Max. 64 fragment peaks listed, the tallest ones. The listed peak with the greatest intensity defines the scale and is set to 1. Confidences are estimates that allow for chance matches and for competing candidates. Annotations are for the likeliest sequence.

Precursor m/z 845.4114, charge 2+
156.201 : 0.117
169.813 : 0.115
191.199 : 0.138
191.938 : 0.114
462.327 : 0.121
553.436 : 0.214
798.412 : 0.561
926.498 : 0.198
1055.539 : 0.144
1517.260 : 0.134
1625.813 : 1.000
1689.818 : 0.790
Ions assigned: 798.412 = y6 | 926.498 = y7 | 1055.539 = y8 | 1689.818 = p
Call: ALDM(ox)STEKPYYVTR - low

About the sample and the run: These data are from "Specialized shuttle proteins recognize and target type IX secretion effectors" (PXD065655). Biological source: Flavobacterium johnsoniae. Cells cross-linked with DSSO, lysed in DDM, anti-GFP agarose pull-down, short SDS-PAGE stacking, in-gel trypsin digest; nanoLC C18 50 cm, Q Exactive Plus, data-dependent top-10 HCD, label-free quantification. Recorded for this sample: strain: CJ1827 (streptomycin-resistant derivative of ATCC 17061); material: cell lysate; medium: Casitone Yeast Extract (CYE); extract: anti-GFP co-immunoprecipitation after DSSO cross-linking. Digestion was done with trypsin. The instrument used was Q Exactive Plus. Peaks come from MaxQuant's processed lists, in which most multiply charged fragments are given as 1+.